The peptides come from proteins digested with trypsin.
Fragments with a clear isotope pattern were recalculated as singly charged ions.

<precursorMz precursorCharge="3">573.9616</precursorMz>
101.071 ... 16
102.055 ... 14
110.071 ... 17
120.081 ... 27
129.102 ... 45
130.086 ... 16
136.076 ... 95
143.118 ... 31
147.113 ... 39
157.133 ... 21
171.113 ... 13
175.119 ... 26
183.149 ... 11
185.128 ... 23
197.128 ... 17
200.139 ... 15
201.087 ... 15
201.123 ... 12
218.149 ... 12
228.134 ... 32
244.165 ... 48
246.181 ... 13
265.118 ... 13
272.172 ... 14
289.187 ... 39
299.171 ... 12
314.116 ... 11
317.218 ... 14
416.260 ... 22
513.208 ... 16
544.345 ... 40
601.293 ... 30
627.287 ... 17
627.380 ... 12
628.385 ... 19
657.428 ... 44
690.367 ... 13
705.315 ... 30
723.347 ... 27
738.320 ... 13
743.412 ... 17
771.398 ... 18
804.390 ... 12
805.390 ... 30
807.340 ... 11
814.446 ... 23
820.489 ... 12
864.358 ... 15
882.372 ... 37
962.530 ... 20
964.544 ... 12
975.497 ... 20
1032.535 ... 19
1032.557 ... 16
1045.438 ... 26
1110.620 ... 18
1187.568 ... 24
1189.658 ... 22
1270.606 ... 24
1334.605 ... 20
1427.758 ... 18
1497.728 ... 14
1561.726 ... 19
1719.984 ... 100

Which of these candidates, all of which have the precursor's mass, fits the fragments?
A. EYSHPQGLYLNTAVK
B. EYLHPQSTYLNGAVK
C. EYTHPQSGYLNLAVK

The peptide is EYTHPQSGYLNLAVK (C).

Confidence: 99%
Peak labels: {"y1": 147.113, "y2": 246.181, "y3": 317.218, "y5": 544.345, "y6": 657.428, "y7": 820.489, "y9": 964.544, "y11": 1189.658, "y13": 1427.758, "y1-H2O": 129.102, "y1-NH3": 130.086, "b4-H2O": 513.208, "b6-H2O": 738.320, "b8-H2O": 882.372, "b9-H2O": 1045.438, "a1": 102.055, "a2": 265.118, "int. NLA": 299.171, "imm Q": 101.071, "imm H": 110.071, "imm Y": 136.076}